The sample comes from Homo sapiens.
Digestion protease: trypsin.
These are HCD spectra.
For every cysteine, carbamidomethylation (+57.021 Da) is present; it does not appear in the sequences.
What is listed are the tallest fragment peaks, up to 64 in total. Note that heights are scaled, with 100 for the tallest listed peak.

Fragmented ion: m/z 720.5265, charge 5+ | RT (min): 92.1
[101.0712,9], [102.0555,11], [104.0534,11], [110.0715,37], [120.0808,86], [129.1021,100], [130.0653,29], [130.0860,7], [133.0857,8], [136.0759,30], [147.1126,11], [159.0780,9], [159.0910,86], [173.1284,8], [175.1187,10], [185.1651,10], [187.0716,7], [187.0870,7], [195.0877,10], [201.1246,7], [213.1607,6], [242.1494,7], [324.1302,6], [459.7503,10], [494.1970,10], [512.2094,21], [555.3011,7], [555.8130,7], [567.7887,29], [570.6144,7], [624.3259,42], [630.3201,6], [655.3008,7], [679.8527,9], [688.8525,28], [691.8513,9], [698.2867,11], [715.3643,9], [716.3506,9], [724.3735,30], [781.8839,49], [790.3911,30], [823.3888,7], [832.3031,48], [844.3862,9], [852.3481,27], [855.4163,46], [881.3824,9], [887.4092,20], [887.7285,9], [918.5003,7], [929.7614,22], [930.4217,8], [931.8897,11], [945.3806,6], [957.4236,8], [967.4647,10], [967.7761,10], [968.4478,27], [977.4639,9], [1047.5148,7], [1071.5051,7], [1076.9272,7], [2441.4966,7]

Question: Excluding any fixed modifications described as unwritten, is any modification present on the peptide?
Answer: None to report.

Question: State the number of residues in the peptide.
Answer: 30 residues long.

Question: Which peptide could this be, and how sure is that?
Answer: HGESTWNQENRFCGWFDAELSEKGTEEAKR
Confidence: 99%

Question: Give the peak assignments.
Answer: 175.1187 is y1; 918.5003 is y8; 459.7503 is y8^2; 567.7887 is y10^2; 624.3259 is y11^2; 688.8525 is y12^2; 724.3735 is y13^2; 781.8839 is y14^2; 855.4163 is y15^2; 570.6144 is y15^3; 929.7614 is y23^3; 967.7761 is y24^3; 195.0877 is b2; 324.1302 is b3; 512.2094 is b5; 698.2867 is b6; 852.3481 is b14^2; 945.3806 is b15^2; 715.3643 is y6-H2O; 716.3506 is y6-NH3; 679.8527 is y12-H2O^2; 968.4478 is y17-NH3^2; 494.1970 is b5-H2O; 173.1284 is int. LS-CO; 187.0716 is int. GE; 201.1246 is int. LS; 101.0712 is imm(Q); 102.0555 is imm(E); 110.0715 is imm(H); 120.0808 is imm(F); 159.0910 is imm(W)

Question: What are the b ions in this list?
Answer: b2, b3, b5, b6, b14 and b15.

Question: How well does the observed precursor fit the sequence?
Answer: The calculated m/z comes out at 720.5266, for an error of -0.2 ppm.